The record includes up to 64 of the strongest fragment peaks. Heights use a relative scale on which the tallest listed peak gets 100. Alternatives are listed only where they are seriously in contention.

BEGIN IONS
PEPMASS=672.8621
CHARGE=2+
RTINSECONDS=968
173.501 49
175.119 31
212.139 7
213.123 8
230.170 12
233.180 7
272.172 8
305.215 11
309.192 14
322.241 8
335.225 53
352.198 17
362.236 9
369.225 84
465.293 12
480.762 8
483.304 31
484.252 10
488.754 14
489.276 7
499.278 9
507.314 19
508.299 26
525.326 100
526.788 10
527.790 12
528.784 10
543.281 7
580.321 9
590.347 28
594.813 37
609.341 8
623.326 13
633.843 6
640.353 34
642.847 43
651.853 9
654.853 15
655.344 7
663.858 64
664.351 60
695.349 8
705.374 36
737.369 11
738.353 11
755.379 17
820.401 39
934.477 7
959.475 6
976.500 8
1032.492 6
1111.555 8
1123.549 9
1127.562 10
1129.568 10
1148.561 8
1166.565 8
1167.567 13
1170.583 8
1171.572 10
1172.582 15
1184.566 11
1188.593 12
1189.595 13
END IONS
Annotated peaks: 175.119 is y1, 272.172 is y2, 305.215 is intact tag, 352.198 is y3-NH3, 362.236 is b1, 369.225 is y3, 488.754 is b6^2, 507.314 is y4-H2O, 508.299 is y4-NH3, 525.326 is y4, 590.347 is b3, 623.326 is y5-NH3, 640.353 is y5, 663.858 is parent-H2O^2, 664.351 is parent-NH3^2, 705.374 is b4, 737.369 is y6-H2O, 738.353 is y6-NH3, 755.379 is y6, 820.401 is b5, 959.475 is b6-NH3, 976.500 is b6
Potential peptides:
#1 [TMTpro]-GLDDDRPPR | 99%
Chemical formula: C50[13C]7H94N16[15N]2O19; Precursor error: -1.6 ppm; Share of listed intensity explained: 53%; Measured neutral mass: 1343.710 Da; Order not shown by the fragments: L2-D3

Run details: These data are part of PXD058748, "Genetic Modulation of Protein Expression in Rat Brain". Source species: Rattus norvegicus. The sample: material: whole brain. Cleaved with trypsin. The measurements used Orbitrap Fusion as the mass spectrometer and HCD for fragmentation.